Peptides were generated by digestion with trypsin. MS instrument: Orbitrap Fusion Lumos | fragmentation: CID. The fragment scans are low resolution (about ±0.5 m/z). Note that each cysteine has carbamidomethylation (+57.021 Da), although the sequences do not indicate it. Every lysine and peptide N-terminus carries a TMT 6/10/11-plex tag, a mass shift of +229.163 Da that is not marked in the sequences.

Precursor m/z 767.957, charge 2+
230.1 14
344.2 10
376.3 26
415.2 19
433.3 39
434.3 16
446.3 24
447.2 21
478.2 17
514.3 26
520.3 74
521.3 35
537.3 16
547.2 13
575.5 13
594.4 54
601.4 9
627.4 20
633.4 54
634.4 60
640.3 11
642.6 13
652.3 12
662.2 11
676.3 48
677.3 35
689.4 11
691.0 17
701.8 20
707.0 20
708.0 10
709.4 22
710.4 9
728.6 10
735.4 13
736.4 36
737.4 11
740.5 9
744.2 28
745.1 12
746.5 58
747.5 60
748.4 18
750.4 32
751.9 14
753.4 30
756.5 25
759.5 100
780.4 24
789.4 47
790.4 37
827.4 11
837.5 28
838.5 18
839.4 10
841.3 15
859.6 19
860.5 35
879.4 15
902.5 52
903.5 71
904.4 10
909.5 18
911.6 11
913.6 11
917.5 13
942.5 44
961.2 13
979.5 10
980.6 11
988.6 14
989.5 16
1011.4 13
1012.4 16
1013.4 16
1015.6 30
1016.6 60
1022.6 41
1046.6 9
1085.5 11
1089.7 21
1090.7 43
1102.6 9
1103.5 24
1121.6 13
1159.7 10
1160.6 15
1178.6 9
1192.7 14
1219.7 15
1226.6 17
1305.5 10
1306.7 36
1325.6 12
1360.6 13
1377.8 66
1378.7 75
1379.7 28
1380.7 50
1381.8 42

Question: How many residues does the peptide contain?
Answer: 10 residues long.

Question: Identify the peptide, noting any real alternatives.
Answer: SETELLLSGK (confidence 0.99)

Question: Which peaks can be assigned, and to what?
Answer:
376.3,y1
415.2,y2-H2O
433.3,y2
446.3,b2
520.3,y3
521.3,y3+i
547.2,b3
633.4,y4
676.3,b4
746.5,y5
789.4,b5
859.6,y6
902.5,b6
988.6,y7
1015.6,b7
1089.7,y8
1102.6,b8
1159.7,b9

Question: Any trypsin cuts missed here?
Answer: None.

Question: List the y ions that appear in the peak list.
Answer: y1, y2, y3, y4, y5, y6, y7 and y8.